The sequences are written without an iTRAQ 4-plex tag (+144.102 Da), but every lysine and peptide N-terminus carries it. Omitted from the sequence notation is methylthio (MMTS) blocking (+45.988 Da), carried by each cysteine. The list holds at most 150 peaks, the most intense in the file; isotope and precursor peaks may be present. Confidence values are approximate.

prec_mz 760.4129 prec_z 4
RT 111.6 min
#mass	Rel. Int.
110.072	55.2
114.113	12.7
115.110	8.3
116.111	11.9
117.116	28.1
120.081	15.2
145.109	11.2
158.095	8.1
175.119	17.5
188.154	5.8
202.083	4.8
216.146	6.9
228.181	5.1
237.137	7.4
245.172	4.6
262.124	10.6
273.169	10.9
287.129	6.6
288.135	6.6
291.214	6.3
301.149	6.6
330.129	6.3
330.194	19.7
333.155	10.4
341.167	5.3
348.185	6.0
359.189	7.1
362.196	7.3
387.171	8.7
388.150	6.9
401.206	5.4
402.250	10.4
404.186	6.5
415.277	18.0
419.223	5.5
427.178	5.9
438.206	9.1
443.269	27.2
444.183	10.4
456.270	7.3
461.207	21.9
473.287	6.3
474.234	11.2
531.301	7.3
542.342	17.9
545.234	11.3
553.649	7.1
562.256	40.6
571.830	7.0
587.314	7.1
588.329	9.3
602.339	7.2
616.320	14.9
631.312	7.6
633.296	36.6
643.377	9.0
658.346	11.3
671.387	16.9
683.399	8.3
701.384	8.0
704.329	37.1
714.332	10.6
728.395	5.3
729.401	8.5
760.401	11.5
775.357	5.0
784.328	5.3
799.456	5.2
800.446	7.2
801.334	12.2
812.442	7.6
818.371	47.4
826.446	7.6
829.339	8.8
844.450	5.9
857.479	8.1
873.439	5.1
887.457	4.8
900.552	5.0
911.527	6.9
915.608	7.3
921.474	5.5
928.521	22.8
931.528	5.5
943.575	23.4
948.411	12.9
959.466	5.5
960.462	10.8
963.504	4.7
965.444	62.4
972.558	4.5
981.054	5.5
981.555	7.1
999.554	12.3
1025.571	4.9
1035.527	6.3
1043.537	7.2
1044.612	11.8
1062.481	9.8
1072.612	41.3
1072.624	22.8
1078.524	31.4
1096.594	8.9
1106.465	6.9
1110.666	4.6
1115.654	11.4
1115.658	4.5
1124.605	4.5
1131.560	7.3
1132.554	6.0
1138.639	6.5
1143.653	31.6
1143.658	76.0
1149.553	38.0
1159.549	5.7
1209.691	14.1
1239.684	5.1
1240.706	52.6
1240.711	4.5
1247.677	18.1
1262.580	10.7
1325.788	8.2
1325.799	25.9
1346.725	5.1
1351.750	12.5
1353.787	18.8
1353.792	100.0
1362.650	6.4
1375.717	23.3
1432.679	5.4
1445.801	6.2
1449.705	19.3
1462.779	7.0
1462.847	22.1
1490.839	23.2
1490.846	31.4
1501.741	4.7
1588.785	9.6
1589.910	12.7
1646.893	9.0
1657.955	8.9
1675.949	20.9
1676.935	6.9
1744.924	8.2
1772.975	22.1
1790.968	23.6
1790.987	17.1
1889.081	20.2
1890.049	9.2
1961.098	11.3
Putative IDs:
1. AGGIVEKEAPIHVSNVAIFNAATGGGDR 99%
Mods: only the fixed ones; Formula: C127[13C]6H216N38[15N]2O41; Precursor error: +1.2 ppm; Backbone bonds with an ion: 26 of 27; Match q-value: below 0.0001; Protein: Large ribosomal subunit protein uL24 (rplX, B5ELZ0); Position in protein: 54-81; Taxon: Acidithiobacillus ferrooxidans; Observed mass: 3037.622 Da
Peak assignments:
- 110.072: immonium H
- 114.113: reporter
- 115.110: reporter
- 116.111: reporter
- 117.116: reporter
- 120.081: immonium F
- 145.109: intact tag
- 158.095: y1-NH3
- 175.119: y1
- 188.154: a1
- 202.083: int(SN)
- 216.146: b1
- 245.172: a2
- 273.169: b2
- 301.149: int(VSN)
- 330.194: b3
- 333.155: int(FNA)
- 404.186: y4
- 415.277: a4
- 438.206: int(HVSN)
- 443.269: b4
- 444.183: y5-NH3
- 461.207: y5
- 542.342: b5
- 545.234: y6-NH3
- 562.256: y6
- 633.296: y7
- 671.387: b6
- 704.329: y8
- 801.334: y9-NH3
- 818.371: y9
- 826.446: b22^3+
- 943.575: b7
- 948.411: y10-NH3
- 965.444: y10
- 972.558: b17-NH3^2+
- 981.054: b17^2+
- 981.555: b17^2+ M+1
- 1072.624: b8
- 1078.524: y11
- 1115.658: a9
- 1131.560: y12-H2O
- 1132.554: y12-H2O M+1
- 1143.658: b9
- 1149.553: y12
- 1240.706: b10
- 1325.799: a11
- 1346.725: b25^2+
- 1353.792: b11
- 1362.650: y14
- 1432.679: y15-NH3
- 1449.705: y15
- 1490.846: b12
- 1589.910: b13
- 1772.975: b15-H2O
- 1790.987: b15
- 1890.049: b16
- 1961.098: b17

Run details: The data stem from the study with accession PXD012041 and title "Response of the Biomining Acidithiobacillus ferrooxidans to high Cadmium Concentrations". The specimen is from Acidithiobacillus ferrooxidans ATCC 53993. Experimental condition: strain: ATCC 53993; material: cells; itraq mix: control (114), adapted to 100 mM CdSO4 (115), 60 min shock in 75 mM CdSO4 (116). The digest was prepared with trypsin. Measured on TripleTOF 5600.